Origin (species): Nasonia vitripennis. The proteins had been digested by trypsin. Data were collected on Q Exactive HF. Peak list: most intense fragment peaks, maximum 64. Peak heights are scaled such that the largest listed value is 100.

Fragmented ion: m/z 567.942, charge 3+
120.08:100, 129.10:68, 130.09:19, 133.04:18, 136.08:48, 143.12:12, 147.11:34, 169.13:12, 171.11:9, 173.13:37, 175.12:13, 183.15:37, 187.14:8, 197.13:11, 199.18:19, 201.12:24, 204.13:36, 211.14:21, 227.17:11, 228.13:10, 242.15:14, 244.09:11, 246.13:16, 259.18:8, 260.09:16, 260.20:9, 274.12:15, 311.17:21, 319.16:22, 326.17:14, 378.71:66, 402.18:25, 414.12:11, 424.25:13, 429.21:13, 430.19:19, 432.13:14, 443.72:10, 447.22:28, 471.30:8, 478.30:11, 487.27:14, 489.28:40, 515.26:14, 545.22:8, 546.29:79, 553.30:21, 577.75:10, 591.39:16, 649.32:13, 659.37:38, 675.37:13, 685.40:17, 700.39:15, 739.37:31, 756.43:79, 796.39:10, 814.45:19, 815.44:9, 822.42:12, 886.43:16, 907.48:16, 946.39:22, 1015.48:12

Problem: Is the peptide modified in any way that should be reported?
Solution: Affirmative: carbamidomethylation on C4.

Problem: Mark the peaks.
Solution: 129.10 -> y1-18; 130.09 -> y1-17; 133.04 -> immonium C(cam); 147.11 -> y1; 204.13 -> y2; 242.15 -> b3; 260.09 -> int GDS; 319.16 -> y3; 326.17 -> int DPL; 378.71 -> y7^2; 402.18 -> b4; 429.21 -> y4-18; 430.19 -> y4-17; 447.22 -> y4; 487.27 -> a5; 515.26 -> b5; 546.29 -> y5; 553.30 -> int PLVQD; 659.37 -> y6; 756.43 -> y7; 946.39 -> b10

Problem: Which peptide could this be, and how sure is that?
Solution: AGLC[+57.0215]IGDSGDPLVQDGK - confident
Probable second peptide in the scan: KFNVPVEFGLM[+15.9949]SSTK, 3+, precursor 567.30. Ions: 489.28 -> b4; 685.40 -> b6; 739.37 -> y7; 886.43 -> y8